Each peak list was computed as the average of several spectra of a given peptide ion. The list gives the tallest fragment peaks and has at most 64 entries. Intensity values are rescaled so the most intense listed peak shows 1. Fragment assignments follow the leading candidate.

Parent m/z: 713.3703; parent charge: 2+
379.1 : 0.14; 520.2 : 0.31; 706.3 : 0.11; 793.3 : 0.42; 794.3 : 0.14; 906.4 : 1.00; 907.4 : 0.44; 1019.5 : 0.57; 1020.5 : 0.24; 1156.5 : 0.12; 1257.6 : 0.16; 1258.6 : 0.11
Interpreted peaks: 706.3 = y6, 793.3 = y7, 906.4 = y8, 1019.5 = y9, 1156.5 = y10, 1257.6 = y11, 520.2 = b5, 379.1 = a4, 794.3 = y7 M+1, 907.4 = y8 M+1, 1020.5 = y9 M+1, 1258.6 = y11 M+1
Peptide call: APTHIISTISDDR
Reliability: firm
PTMs: none
Monoisotopic mass: 1424.7260 Da
Backbone bonds with an ion: 6 of 12
Order not shown by the fragments: A1-P2, T8-R13

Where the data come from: The biological source of the sample is Zea mays. Fragmentation by HCD. Fragment tolerance: 0.5 m/z.